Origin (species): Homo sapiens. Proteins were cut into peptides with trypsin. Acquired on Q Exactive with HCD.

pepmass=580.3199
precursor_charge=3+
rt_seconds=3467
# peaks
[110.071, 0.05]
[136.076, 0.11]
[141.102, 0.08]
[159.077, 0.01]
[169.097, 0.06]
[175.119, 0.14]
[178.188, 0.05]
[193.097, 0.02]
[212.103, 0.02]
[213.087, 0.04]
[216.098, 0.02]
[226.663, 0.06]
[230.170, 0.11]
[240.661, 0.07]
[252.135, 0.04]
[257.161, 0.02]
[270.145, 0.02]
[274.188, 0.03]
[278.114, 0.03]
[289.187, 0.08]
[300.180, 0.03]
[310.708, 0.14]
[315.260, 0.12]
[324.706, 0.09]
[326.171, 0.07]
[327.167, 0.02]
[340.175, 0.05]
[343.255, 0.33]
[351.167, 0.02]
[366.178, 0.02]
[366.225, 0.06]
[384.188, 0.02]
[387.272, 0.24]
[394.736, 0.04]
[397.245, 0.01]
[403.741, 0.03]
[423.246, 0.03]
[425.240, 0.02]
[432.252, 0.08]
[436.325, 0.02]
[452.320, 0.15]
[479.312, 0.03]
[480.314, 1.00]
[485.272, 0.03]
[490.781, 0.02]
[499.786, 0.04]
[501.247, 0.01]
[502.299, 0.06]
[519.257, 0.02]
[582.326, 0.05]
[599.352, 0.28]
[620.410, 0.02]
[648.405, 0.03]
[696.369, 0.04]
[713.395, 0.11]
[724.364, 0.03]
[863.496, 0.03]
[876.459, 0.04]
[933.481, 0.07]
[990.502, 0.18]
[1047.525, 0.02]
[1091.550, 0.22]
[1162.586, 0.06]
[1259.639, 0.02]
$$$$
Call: (+229.16)-IHPATGGYNPDLVR
Certainty: 0.99
Mods: a TMT 6/10/11-plex tag on the N-terminus | Monoisotopic mass: 1737.9365 Da | Precursor error: +0.8 ppm | Share of listed intensity explained: 89% | Backbone bonds with an ion: 13 of 13 | Protein: Filamin-B (FLNB, O75369) | Location: 636-649 | Protein's organism: Homo sapiens | Observed mass: 1737.938 Da | Specificity: one end was not made by the enzyme | Order not fixed by the main ion series: none
Fragment annotation:
m/z 175.119: y1 +R
m/z 274.188: y2 +V
m/z 387.272: y3 +L
m/z 502.299: y4 +D
m/z 599.352: y5 +P
m/z 300.180: y5²⁺
m/z 713.395: y6 +N
m/z 876.459: y7 +Y
m/z 933.481: y8 +G
m/z 990.502: y9 +G
m/z 1091.550: y10 +T
m/z 1162.586: y11 +A
m/z 1259.639: y12 +P
m/z 343.255: b1 +(+229.16)-I
m/z 480.314: b2 +H
m/z 240.661: b2²⁺
m/z 289.187: b3²⁺ +P
m/z 648.405: b4 +A
m/z 324.706: b4²⁺
m/z 403.741: b6²⁺ +TG
m/z 863.496: b7 +G
m/z 432.252: b7²⁺
m/z 257.161: y2-NH3
m/z 485.272: y4-NH3
m/z 582.326: y5-NH3
m/z 696.369: y6-NH3
m/z 366.225: b5-H2O²⁺
m/z 394.736: b6-H2O²⁺
m/z 423.246: b7-H2O²⁺
m/z 315.260: a1
m/z 452.320: a2
m/z 620.410: a4
m/z 141.102: int PA-CO
m/z 159.077: int TG
m/z 169.097: int PA
m/z 212.103: int NP
m/z 213.087: int PD
m/z 216.098: int TGG
m/z 252.135: int PAT-H2O
m/z 270.145: int PAT
m/z 278.114: int YN
m/z 326.171: int PDL
m/z 327.167: int PATG
m/z 384.188: int PATGG
m/z 425.240: int PDLV
m/z 110.071: imm H
m/z 136.076: imm Y
m/z 230.170: tag ion